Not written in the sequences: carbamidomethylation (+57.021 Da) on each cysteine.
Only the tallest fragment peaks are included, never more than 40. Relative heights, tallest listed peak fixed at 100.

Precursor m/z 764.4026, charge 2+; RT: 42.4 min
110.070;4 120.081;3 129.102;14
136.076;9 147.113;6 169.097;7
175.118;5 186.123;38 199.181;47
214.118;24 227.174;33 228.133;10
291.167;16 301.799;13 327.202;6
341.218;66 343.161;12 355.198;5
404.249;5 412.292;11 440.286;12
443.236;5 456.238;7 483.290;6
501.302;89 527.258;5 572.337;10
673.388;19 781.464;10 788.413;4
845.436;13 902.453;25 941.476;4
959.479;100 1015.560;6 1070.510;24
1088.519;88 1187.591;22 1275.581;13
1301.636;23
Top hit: LINVEGGGDTAPLGSK (secure)
Precursor error: -2.2 ppm
Explained intensity: 90%
Bonds covered: 13 of 15
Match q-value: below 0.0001
Protein: NEDD8-activating enzyme E1 regulatory subunit (SMACR_03792, A0A8S9A5Z7)
Species: Sordaria macrospora
Measured neutral mass: 1526.791 Da
Annotated peaks: 129.102 = y1-H2O | 147.113 = y1 | 169.097 = AP internal | 186.123 = NV-CO internal | 199.181 = a2 | 214.118 = NV internal | 227.174 = b2 | 228.133 = IN internal | 291.167 = y3 | 327.202 = INV internal | 341.218 = b3 | 343.161 = NVE internal | 355.198 = PLGS internal | 404.249 = y4 | 412.292 = a4 | 440.286 = b4 | 483.290 = y5-H2O | 501.302 = y5 | 572.337 = y6 | 673.388 = y7 | 788.413 = y8 | 845.436 = y9 | 902.453 = y10 | 941.476 = y11-H2O | 959.479 = y11 | 1070.510 = y12-H2O | 1088.519 = y12 | 1187.591 = y13 | 1301.636 = y14

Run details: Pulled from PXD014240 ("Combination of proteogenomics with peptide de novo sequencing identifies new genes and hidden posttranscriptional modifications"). The sample was prepared from Sordaria macrospora. The sample: strain: R19027 (wild type); genotype: wild type; genome: PRJNA391581; material: mycelium; time: 7 days; medium: BMM liquid medium; method: trypsin digestion, pH 8. Protease for the digest: trypsin.